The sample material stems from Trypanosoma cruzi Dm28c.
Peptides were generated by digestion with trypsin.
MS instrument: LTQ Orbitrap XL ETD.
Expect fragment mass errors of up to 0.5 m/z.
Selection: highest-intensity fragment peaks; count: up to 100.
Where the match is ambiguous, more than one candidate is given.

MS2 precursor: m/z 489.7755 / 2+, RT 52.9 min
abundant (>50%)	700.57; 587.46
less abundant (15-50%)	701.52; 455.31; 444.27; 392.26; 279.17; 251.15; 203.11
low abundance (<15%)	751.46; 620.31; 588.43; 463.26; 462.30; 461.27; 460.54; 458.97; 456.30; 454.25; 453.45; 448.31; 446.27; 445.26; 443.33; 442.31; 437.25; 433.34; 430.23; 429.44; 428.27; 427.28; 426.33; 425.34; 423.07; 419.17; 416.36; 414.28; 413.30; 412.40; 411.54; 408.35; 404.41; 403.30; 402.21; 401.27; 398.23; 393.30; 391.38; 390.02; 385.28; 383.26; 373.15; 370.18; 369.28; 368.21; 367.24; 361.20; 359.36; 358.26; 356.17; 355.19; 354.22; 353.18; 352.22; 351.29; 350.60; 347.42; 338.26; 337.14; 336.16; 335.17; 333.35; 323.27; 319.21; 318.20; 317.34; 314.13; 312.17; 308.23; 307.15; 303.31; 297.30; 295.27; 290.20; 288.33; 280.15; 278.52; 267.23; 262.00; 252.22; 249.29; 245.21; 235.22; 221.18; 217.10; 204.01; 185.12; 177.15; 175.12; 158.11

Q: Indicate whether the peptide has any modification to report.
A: No.

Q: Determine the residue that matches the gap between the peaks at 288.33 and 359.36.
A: gap=71.03; residue=alanine (A); residue mass=71.04

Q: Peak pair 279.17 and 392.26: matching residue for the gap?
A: The difference is 113.09, which corresponds to leucine or isoleucine (L/I), residue mass 113.08.

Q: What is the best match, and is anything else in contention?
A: FMIVEALR - 98%

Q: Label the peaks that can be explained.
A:
- 175.12: y1
- 288.33: y2
- 359.36: y3
- 587.46: y5
- 700.57: y6
- 279.17: b2
- 392.26: b3
- 620.31: b5
- 251.15: a2
- 393.30: b3+i
- 588.43: y5+i
- 701.52: y6+i

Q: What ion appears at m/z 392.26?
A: The signal at m/z 392.26 corresponds to b3, namely the first 3 residues (FMI), charge 1+.